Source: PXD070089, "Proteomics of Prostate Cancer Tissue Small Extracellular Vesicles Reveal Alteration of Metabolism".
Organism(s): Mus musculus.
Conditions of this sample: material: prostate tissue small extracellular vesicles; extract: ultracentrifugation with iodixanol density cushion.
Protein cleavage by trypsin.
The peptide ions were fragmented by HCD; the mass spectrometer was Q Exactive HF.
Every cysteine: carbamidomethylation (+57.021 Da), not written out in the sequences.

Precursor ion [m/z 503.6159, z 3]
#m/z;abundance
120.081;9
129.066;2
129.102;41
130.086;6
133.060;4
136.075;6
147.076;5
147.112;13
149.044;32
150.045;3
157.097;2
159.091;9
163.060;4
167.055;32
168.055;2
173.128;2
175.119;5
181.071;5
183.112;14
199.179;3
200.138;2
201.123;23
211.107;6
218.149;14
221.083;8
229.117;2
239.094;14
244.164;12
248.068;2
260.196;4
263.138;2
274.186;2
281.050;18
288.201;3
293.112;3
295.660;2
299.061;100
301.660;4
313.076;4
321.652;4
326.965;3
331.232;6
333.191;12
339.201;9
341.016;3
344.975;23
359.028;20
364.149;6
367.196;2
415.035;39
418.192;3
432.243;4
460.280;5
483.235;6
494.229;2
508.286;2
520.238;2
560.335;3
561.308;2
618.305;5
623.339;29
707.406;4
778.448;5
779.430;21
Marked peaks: y1 +K 147.112; y2 +A 218.149; y4 +VD 432.243; y5 +K 560.335; y6 +F 707.406; y7 +A 778.448; b4 418.192; b6 +SL 618.305; y1-H2O 129.102; y1-NH3 130.086; y2-H2O 200.138; y2-NH3 201.123; a2 147.076; imm F 120.081
Matches:
1) SSKDSLLAFKVDAK [0.90]
Matched intensity: 21%
Cleavages seen: 8 of 13
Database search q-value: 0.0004
From protein: Mucin-2 (Fcgbpl1, E9PVG8)
Position in protein: 87-100
Taxon: Mus musculus
Precursor neutral mass: 1507.826 Da
Residues whose order the peaks leave open: S1-D4, S5-L6, V11-D12